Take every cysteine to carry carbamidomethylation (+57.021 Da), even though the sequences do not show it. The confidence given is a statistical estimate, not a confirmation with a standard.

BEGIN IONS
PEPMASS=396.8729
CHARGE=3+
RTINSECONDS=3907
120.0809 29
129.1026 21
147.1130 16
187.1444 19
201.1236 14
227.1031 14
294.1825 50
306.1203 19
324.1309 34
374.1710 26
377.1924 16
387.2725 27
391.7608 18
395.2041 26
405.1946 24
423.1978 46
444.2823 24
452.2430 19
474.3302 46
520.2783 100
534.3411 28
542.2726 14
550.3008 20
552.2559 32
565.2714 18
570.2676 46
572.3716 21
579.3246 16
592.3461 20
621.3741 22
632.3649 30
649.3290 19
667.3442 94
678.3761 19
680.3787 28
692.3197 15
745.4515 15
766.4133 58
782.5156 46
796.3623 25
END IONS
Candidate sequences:
  VEGHVFPEFK, 0.99
Mods: none
Elemental formula: C57H81N13O15
Calculated monoisotopic mass: 1187.5975 Da
Matched intensity: 51%
Cleavages seen: 6 of 9
Protein match: Hepatocyte growth factor-regulated tyrosine kinase substrate (HGS, O14964)
Location: 137-146
Neutral mass: 1187.597 Da
Stretches of unproven order: V1-G3, P7-E8
Explained peaks: [(120.0809, "Imm-F"), (129.1026, "y1-H2O"), (147.1130, "y1"), (201.1236, "a2"), (294.1825, "y2"), (306.1203, "internal-EGH-H2O"), (324.1309, "internal-EGH"), (374.1710, "internal-FPE"), (395.2041, "a4"), (405.1946, "b4-H2O"), (423.1978, "b4"), (452.2430, "y7²⁺"), (520.2783, "y4"), (649.3290, "y5-H2O"), (667.3442, "y5"), (766.4133, "y6")]

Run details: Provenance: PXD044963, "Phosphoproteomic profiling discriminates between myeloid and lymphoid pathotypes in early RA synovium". The sample material stems from Homo sapiens. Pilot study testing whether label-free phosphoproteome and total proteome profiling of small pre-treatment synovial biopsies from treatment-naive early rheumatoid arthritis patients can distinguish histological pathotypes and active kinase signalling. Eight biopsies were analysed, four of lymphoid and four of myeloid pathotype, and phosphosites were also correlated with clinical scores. Recorded for this sample: material: synovial tissue biopsy; clinical group: rheumatoid arthritis, lymphoid pathotype; treatment: none (treatment-naive); extract: total proteome. Digestion of the proteins employed trypsin. MS instrument: Q Exactive.